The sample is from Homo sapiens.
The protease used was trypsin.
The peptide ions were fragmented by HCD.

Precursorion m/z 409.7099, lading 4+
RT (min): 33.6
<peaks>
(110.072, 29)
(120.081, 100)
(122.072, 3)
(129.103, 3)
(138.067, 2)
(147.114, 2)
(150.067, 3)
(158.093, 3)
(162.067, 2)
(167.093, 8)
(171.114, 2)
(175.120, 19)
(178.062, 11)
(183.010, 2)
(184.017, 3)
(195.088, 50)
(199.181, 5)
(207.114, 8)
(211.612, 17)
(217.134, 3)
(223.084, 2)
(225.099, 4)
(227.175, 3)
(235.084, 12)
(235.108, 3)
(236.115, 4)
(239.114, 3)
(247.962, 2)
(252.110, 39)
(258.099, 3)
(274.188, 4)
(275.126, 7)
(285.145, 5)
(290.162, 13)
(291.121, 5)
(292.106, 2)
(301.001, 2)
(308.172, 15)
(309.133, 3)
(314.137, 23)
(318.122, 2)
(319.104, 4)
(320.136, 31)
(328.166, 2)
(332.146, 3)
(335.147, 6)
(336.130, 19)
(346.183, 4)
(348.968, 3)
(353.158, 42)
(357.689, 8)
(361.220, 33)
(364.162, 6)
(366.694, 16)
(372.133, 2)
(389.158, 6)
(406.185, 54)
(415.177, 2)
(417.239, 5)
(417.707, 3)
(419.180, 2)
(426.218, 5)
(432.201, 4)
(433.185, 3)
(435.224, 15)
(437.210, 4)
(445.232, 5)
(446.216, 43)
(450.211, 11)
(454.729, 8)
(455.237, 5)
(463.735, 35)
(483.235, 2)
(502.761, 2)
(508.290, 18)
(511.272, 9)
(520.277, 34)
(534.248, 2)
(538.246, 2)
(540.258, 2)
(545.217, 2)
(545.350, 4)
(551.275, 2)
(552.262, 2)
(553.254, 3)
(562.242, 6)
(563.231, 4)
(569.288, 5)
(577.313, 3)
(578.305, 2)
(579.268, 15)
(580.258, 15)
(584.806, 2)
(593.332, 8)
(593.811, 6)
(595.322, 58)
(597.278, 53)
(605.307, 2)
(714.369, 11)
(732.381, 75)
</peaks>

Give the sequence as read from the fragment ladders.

The precursor's neutral mass is 1634.810 Da, given m/z 409.7099 and charge 4+.

Reading from the C-terminal end, the y series starts at water plus a proton (19.018):
y1 175.120: +156.102 = R
y2 274.188: +99.068 = V
y3 361.220: +87.032 = S
y4 508.290: +147.070 = F
y5 595.322: +87.032 = S
y6 732.381: +137.059 = H
Step from the last y ion to MH+: 903.44 = a gap, not read here

b fragments, read from the N-terminus, starting with one proton (1.007):
b2 252.110: +251.103 = a gap, perhaps H + N
b3 353.158: +101.048 = T
b4 450.211: +97.053 = P
b5 597.278: +147.067 = F

From b 597.278, y 732.381 and the neutral mass: 307.17 = a gap, not read here

Result: [251.103 Da]TPF[307.17 Da]HSFSVR, incomplete where a mass is shown.

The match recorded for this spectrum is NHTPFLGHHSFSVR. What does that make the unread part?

NH accounts for the 251.103 gap (calc. 251.102).
LGH accounts for the 307.17 gap (calc. 307.164).
Whole peptide: calculated 1634.807 Da, measured 1634.810.

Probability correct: 0.99
Matched peaks: 110.072 [imm(H)]; 120.081 [imm(F)]; 158.093 [y1-NH3]; 167.093 [int GH-CO]; 171.114 [int LG]; 175.120 [y1]; 195.088 [int GH]; 207.114 [int SF-CO]; 225.099 [int HS]; 235.084 [b2-NH3]; 235.108 [int SF]; 239.114 [int HT]; 252.110 [b2]; 274.188 [y2]; 275.126 [int HH]; 308.172 [int LGH]; 332.146 [int GHH]; 335.147 [b3-H2O]; 336.130 [b3-NH3]; 353.158 [b3]; 357.689 [y6-H2O^2+]; 361.220 [y3]; 366.694 [y6^2+]; 419.180 [int GHHS]; 426.218 [y7-H2O^2+]; 432.201 [b4-H2O]; 433.185 [b4-NH3]; 435.224 [y7^2+]; 445.232 [int LGHH]; 450.211 [b4]; 454.729 [y8-H2O^2+]; 463.735 [y8^2+]; 483.235 [int HTPF]; 508.290 [y4]; 511.272 [y9-H2O^2+]; 520.277 [y9^2+]; 569.288 [a5]; 577.313 [y5-H2O]; 579.268 [b5-H2O]; 580.258 [b5-NH3]; 584.806 [y10-H2O^2+]; 593.811 [y10^2+]; 595.322 [y5]; 597.278 [b5]; 714.369 [y6-H2O]; 732.381 [y6]